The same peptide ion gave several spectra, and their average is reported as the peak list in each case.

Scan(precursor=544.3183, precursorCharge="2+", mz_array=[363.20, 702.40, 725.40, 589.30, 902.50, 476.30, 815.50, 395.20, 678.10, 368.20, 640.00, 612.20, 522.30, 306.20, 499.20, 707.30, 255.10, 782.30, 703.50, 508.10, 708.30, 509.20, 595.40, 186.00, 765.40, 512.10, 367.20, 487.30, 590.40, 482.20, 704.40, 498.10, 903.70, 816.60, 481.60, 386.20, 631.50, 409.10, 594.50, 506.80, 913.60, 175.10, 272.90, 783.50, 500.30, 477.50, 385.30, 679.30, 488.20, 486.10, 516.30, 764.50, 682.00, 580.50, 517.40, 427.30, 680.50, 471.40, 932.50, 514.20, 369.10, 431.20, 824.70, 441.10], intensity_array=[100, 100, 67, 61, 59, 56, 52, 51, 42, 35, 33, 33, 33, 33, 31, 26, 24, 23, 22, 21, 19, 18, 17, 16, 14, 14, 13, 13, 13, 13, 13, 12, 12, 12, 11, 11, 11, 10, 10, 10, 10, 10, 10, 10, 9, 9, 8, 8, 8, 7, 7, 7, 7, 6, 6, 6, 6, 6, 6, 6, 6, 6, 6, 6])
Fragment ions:
y1+ 175.10
b2+ 186.00
b3-H2O+ 255.10
y2+ 306.20
y3+ 363.20
b4-H2O+ 368.20
b4+ 386.20
y4+ 476.30
b5-NH3+ 482.20
y9++ 487.30
b5+ 499.20
b5+ isotope 500.30
y5+ 589.30
y5+ isotope 590.40
b6+ 612.20
y6+ 702.40
y6+ isotope 703.50
b7-H2O+ 707.30
b7+ 725.40
b8-H2O+ 764.50
b8-NH3+ 765.40
b8+ 782.30
y7+ 815.50
y7+ isotope 816.60
y8+ 902.50
b9+ 913.60
Ranking:
1. NASIILIGMR, high, 99%
Mods: none | Intensity explained: 63% | From protein: Pentafunctional AROM polypeptide (aro1, Q9P7R0) | Residues: 863-872 | Order not fixed by the main ion series: none

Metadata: Sample: Schizosaccharomyces pombe. Dissociation method: CID. Expect fragment mass errors of up to 0.5 m/z.